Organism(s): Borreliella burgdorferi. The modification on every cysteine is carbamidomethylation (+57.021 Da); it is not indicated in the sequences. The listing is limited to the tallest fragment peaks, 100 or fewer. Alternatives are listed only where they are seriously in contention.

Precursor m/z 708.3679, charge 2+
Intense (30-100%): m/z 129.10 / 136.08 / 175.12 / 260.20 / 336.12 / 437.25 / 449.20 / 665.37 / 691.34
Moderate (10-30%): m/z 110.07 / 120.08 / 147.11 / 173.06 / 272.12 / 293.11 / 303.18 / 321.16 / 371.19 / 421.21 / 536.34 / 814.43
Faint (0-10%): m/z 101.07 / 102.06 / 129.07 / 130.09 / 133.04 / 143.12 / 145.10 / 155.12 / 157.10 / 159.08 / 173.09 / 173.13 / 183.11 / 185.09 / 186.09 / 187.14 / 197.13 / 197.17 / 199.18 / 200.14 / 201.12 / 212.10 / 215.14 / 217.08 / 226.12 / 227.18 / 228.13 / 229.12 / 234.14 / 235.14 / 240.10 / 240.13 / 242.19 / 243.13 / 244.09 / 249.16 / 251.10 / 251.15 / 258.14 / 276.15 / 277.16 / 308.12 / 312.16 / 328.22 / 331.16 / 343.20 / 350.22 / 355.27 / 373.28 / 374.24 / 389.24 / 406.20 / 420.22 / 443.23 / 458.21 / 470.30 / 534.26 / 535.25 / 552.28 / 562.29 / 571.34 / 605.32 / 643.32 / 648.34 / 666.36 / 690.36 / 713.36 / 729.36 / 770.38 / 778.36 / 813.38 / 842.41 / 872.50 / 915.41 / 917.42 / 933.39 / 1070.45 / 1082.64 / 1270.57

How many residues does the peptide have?
12 residues.

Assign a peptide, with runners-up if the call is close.
GN(+0.98)YIHNIDDIIK
Chance of being right: 0.90

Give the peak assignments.
mz,ion
147.11,y1
260.20,y2
373.28,y3
173.06,b2
336.12,b3
449.20,b4
129.10,y1-H2O
130.09,y1-NH3
242.19,y2-H2O
355.27,y3-H2O
470.30,y4-H2O
308.12,a3
421.21,a4
110.07,imm H
136.08,imm Y

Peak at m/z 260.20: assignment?
m/z 260.20: y2, the last 2 residues (IK), charge 1+.

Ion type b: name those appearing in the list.
b2, b3 and b4.